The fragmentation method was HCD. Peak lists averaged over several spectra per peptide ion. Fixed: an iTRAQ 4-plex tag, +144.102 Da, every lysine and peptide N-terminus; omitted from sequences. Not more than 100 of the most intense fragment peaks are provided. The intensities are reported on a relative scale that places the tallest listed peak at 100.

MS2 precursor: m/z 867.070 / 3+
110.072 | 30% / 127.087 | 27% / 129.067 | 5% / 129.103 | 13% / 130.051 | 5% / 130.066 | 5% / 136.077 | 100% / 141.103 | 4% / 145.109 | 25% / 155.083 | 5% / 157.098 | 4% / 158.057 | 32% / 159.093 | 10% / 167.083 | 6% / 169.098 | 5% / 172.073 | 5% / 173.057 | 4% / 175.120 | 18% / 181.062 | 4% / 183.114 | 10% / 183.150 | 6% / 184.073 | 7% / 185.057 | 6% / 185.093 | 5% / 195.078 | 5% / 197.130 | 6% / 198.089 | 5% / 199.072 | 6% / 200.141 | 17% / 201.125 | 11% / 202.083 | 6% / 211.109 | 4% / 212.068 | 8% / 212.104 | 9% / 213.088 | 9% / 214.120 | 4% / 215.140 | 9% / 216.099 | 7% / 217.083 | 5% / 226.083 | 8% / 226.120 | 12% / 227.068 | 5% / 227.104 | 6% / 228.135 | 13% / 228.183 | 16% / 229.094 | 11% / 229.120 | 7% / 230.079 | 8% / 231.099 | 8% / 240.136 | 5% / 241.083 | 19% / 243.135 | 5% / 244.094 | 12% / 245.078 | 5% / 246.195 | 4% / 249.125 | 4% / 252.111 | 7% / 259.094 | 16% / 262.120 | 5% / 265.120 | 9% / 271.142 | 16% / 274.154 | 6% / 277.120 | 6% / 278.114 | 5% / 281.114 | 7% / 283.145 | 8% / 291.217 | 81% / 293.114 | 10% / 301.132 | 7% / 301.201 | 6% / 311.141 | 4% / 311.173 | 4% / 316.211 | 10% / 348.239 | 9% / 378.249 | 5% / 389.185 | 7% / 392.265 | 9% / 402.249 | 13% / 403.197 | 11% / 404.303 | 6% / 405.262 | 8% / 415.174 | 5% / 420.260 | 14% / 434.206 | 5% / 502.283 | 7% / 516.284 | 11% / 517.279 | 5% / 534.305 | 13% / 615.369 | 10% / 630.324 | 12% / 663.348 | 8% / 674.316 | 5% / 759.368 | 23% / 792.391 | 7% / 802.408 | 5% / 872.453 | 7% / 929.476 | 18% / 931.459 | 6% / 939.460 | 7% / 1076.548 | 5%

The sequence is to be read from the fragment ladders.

The precursor, m/z 867.070 with charge state 3+, has neutral mass 2598.188 Da.

y ladder from the C-terminus, baseline water + proton = 19.018:
y1 291.217: +272.199 = K(+144.10)
y2 420.260: +129.043 = E
y3 534.305: +114.045 = N
y4 663.348: +129.043 = E
y5 792.391: +129.043 = E
y6 939.460: +147.069 = F
Taking the last y ion from MH+ leaves 1659.74 = a gap, not read here

Here is the b series, read from the N-terminus and starting from a proton (1.007):
b1 274.154: +273.147 = E with the terminal +144.10
b2 403.197: +129.043 = E
b3 516.284: +113.087 = L/I
b4 630.324: +114.040 = N
b5 759.368: +129.044 = E
b6 872.453: +113.085 = L/I
b7 929.476: +57.023 = G
b8 1076.548: +147.072 = F

Between the cleavages of b 1076.548 and y 939.460, by the precursor mass: 584.19 = a gap, not read here

That gives EELNELGF<584.19>FEENEK; these steps do not settle the rest. I and L are not distinguished.

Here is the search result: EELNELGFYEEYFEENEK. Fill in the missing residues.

Gap 584.19 -> YEEY (584.212)
Calculated mass 2598.189 Da; observed 2598.188 Da.

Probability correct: 99%
Annotation: {"136.077": "immonium Y", "291.217": "y1+", "145.109": "whole tag", "759.368": "b5+", "929.476": "b7+", "420.260": "y2+", "402.249": "y2-H2O+", "534.305": "y3+", "630.324": "b4+", "403.197": "b2+", "516.284": "b3+", "663.348": "y4+", "792.391": "y5+", "872.453": "b6+", "939.460": "y6+", "274.154": "b1+", "517.279": "y3-NH3+", "1076.548": "b8+"}